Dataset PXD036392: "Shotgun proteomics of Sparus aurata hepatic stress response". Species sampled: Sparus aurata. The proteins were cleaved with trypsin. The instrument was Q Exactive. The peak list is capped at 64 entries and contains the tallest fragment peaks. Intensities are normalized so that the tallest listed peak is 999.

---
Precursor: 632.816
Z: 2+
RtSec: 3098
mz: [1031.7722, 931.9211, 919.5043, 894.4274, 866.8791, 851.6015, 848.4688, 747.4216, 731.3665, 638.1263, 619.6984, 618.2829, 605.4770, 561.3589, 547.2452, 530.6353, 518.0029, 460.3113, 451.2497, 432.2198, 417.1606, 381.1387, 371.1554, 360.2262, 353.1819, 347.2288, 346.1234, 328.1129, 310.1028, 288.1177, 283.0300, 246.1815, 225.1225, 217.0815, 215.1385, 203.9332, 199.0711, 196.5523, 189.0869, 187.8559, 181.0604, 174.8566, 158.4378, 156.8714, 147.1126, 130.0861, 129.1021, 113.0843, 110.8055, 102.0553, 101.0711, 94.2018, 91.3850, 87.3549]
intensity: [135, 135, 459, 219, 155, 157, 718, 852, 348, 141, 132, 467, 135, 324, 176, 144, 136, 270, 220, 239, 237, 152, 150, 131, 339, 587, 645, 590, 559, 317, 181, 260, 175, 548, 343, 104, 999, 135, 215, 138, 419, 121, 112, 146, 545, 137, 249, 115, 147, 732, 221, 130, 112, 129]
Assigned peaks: 147.1126 [y1] | 246.1815 [y2] | 347.2288 [y3] | 460.3113 [y4] | 561.3589 [y5] | 747.4216 [y7] | 848.4688 [y8] | 919.5043 [y9] | 217.0815 [b2] | 346.1234 [b3] | 417.1606 [b4] | 129.1021 [y1-H2O] | 130.0861 [y1-NH3] | 451.2497 [y9-H2O++] | 199.0711 [b2-H2O] | 328.1129 [b3-H2O] | 102.0553 [a1] | 189.0869 [a2] | 215.1385 [int. TI] | 288.1177 [int. SEA]
Assignment: [Acetyl]-SSEATGETITVK
Estimated confidence: 0.99
Alternative assignments: none close
Mods: acetylation on the N-terminus
Calculated mass: 1263.6194 Da
Intensity explained: 59%
Cleavages seen: 9 of 11
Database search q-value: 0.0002
Measured neutral mass: 1263.617 Da
Stretches of unproven order: S1-S2, G6-E7